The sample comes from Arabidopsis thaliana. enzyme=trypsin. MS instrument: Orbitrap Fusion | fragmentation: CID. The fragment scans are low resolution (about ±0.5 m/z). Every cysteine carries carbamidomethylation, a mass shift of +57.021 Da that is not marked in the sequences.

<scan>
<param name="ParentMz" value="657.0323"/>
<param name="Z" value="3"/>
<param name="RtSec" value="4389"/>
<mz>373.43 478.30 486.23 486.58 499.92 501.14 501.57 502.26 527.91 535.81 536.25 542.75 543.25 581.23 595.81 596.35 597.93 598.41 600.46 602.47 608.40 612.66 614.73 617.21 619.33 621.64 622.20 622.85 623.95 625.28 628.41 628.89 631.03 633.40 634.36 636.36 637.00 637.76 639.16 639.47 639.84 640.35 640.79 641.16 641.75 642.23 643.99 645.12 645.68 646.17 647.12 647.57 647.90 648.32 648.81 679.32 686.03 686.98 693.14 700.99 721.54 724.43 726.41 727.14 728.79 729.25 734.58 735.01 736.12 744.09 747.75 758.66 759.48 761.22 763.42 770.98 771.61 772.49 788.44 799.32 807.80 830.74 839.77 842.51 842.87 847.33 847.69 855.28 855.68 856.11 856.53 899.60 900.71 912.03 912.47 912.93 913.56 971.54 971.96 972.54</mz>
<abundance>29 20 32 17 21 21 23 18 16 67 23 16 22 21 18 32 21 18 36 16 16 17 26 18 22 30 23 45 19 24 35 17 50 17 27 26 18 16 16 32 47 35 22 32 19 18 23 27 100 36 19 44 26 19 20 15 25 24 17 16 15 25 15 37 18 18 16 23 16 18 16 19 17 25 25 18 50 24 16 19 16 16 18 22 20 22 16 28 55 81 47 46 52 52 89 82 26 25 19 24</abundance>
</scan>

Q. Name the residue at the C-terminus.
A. Lysine, i.e. K.

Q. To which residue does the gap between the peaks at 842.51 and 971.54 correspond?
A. The gap equals 129.03 and corresponds to glutamate (E), which has a residue mass of 129.04.

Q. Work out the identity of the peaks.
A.
y3+: 373.43
y5+: 600.46
y7+: 771.61
y8+: 899.60
y9++: 499.92
b5+: 598.41
b7+: 842.51
b8+: 971.54
b8++: 486.23
b9++: 535.81
b15++: 855.68
b16++: 912.03
y6-H2O+: 639.47
y7+ isotope: 772.49

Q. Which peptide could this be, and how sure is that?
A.
  QLENIMLEVQNGVQLLK: confident, 99%

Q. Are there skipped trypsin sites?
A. No missed cleavages.